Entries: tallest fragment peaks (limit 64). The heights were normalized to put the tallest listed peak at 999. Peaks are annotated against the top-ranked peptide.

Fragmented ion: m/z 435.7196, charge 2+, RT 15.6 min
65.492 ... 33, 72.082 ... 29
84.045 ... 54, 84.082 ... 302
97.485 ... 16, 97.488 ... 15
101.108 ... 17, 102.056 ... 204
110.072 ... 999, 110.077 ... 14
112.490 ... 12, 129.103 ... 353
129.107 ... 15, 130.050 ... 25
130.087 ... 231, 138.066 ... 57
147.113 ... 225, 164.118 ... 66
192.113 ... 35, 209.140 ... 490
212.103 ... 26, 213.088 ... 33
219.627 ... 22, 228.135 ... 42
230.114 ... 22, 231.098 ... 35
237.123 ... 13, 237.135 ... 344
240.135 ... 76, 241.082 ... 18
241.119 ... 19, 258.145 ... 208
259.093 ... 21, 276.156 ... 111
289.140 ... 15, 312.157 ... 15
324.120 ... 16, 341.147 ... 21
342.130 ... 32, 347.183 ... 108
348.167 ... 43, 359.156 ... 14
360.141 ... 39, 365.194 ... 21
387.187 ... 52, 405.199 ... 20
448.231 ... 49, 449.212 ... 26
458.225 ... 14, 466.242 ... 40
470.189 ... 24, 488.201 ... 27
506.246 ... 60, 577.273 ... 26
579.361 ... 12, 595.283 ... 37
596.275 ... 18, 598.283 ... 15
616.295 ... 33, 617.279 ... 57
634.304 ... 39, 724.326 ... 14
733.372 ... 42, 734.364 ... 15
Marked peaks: immonium V at 72.08, immonium E-H2O at 84.05, immonium K-NH3 at 84.08, immonium K at 101.11, immonium E at 102.06, immonium H at 110.07, y1-H2O at 129.10, y1-NH3 at 130.09, y1 at 147.11, a2 at 209.14, QT-H2O internal at 212.10, TE-H2O internal at 213.09, VQ internal at 228.14, QT internal at 230.11, TE internal at 231.10, b2 at 237.14, EE-H2O internal at 241.08, y2-H2O at 258.15, EE internal at 259.09, y2 at 276.16, b5-H2O++ at 289.14, QTE-H2O internal at 341.15, TEE-H2O internal at 342.13, b3-H2O at 347.18, b3-NH3 at 348.17, QTE internal at 359.16, TEE internal at 360.14, b3 at 365.19, y3-H2O at 387.19, y3 at 405.20, b4-H2O at 448.23, b4-NH3 at 449.21, VQTE internal at 458.23, b4 at 466.24, QTEE internal at 488.20, y4 at 506.25, b5-H2O at 577.27, b5 at 595.28, y5-H2O at 616.30, y5-NH3 at 617.28, y5 at 634.30, b6 at 724.33, y6 at 733.37
Proposed peptide: HVQTEEK
Chance of being right: 99%
Competing matches: none in contention
Modifications: none
Formula: C36H59N11O14
Matched intensity: 90%
Cleavages seen: 6 of 6
Residues whose order the peaks leave open: none

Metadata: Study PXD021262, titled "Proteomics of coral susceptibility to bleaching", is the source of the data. Experimental condition: organism: Montipora capitata; material: coral tissue and skeletal matrix. Proteins were cut into peptides with trypsin. The instrument in this experiment was Q Exactive; ions were fragmented by HCD.